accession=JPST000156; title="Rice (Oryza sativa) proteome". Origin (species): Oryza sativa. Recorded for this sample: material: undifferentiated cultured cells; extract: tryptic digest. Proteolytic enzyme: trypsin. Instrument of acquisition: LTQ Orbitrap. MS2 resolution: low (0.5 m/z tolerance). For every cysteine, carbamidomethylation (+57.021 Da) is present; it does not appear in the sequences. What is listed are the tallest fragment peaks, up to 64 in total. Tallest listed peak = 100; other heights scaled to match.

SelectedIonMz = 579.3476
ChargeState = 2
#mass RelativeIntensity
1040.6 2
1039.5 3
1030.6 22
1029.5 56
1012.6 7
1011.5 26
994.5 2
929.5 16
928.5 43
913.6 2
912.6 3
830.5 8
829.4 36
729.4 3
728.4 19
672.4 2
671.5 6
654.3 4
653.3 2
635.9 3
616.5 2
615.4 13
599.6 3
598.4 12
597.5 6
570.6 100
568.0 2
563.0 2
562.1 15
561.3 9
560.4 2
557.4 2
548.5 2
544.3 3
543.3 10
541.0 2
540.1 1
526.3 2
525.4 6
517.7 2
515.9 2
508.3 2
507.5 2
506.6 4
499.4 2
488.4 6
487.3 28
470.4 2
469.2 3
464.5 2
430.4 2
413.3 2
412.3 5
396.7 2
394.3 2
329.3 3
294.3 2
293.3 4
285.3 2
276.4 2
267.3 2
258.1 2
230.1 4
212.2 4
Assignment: KTVTIQPSGVK
Match confidence: secure, 99%
Mods: none; Calculated monoisotopic mass: 1156.6816 Da; Explained intensity: 84%; Cleavages seen: 8 of 10; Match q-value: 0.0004
Fragment ions: b_2-H2O at 212.2, b_2 at 230.1, y_3-H2O at 285.3, b_3 at 329.3, b_4-H2O at 412.3, b_4 at 430.4, y_5-H2O at 469.2, y_5 at 487.3, y_5 13C at 488.4, b_5-H2O at 525.4, b_5 at 543.3, b_5 13C at 544.3, parent-H2O 2+ at 570.6, y_6-H2O at 597.5, y_6-NH3 at 598.4, y_6-NH3 13C at 599.6, y_6 at 615.4, y_6 13C at 616.5, b_6-H2O at 653.3, b_6-NH3 at 654.3, b_6 at 671.5, b_6 13C at 672.4, y_7 at 728.4, y_7 13C at 729.4, y_8 at 829.4, y_8 13C at 830.5, b_9 at 912.6, b_9 13C at 913.6, y_9 at 928.5, y_9 13C at 929.5, b_10-NH3 at 994.5, b_10 at 1011.5, y_10 at 1029.5, y_10 13C at 1030.6